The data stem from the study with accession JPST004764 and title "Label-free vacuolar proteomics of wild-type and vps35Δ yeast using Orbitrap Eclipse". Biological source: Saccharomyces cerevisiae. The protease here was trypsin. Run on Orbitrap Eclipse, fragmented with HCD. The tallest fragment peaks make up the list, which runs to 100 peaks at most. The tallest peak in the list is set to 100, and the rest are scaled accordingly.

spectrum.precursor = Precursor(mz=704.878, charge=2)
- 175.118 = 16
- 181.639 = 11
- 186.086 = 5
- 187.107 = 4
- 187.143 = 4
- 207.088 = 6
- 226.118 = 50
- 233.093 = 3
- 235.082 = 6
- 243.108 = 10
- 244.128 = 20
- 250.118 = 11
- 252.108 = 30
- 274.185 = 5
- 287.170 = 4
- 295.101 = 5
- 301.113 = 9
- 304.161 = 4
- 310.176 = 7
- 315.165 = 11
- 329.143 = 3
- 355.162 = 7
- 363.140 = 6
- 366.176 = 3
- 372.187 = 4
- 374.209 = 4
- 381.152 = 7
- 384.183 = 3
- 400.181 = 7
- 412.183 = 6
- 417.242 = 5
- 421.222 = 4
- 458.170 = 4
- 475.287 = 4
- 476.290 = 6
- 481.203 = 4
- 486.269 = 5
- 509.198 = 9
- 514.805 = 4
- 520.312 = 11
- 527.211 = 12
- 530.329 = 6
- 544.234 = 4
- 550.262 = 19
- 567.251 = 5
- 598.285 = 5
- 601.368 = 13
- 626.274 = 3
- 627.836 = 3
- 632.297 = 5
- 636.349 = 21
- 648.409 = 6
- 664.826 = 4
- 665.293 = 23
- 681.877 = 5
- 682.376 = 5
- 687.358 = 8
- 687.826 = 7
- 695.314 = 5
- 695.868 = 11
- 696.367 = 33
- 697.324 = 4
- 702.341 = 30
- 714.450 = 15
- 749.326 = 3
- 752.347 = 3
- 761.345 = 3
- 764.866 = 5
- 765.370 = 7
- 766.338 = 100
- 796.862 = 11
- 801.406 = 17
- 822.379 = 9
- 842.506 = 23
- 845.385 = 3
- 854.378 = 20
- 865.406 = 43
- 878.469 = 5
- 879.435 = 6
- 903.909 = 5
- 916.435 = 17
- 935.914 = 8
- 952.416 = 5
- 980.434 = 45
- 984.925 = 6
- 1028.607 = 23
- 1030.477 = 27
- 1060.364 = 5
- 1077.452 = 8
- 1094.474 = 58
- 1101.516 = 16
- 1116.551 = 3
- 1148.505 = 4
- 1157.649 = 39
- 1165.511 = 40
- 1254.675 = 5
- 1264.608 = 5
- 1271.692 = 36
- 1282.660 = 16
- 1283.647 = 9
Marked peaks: [(175.118, "y(1) +R"), (304.161, "y(2) +E"), (417.242, "y(3) +I"), (530.329, "y(4) +L"), (601.368, "y(5) +A"), (714.450, "y(6) +I"), (842.506, "y(7) +Q"), (1028.607, "y(8) +K(cm)"), (514.805, "y(8)++"), (1157.649, "y(9) +E"), (1271.692, "y(10) +N"), (636.349, "y(10)++"), (252.108, "b(2) +HN"), (381.152, "b(3) +E"), (567.251, "b(4) +K(cm)"), (695.314, "b(5) +Q"), (879.435, "b(7) +IA"), (1254.675, "y(10)-NH3"), (627.836, "y(10)-NH3++"), (235.082, "b(2)-NH3"), (363.140, "b(3)-H2O"), (695.868, "precursor-H2O++"), (696.367, "precursor-NH3++")]
First choice: HNEK(cm)QIALIER
Assignment confidence: more likely than not, 75%